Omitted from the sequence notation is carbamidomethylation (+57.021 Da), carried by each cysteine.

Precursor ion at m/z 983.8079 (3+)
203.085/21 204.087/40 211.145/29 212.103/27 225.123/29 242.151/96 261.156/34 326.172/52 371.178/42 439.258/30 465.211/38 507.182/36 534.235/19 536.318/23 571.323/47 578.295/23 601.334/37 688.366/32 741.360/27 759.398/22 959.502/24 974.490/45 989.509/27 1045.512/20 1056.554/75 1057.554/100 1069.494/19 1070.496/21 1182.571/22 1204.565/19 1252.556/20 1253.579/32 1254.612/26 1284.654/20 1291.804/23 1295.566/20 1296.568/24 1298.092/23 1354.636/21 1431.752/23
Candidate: IQIGMDVAASEFCKDELYDLDFKNK
Est. probability: 90%
Monoisotopic mass: 2948.3936 Da
Error: +2.8 ppm
Explained intensity: 23%
Backbone bonds with an ion: 6 of 24
Ion assignments: {"b2-NH3": 225.123, "b2": 242.151, "y2": 261.156, "y5²⁺": 326.172, "y4": 536.318, "y10": 1284.654, "y22²⁺": 1298.092, "y23²⁺": 1354.636}
Looks chimeric with: AMEAGGQTTFCLQMENMASQASPSIER, 3+, precursor 982.44. Ions: b2 203.085, y5 601.334, y6 688.366, y7 759.398, y9 974.490

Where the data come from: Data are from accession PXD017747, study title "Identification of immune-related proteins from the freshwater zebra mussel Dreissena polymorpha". The sample under study is from Dreissena polymorpha. The proteins had been digested by trypsin. Mass spectrometer used: Q Exactive HF.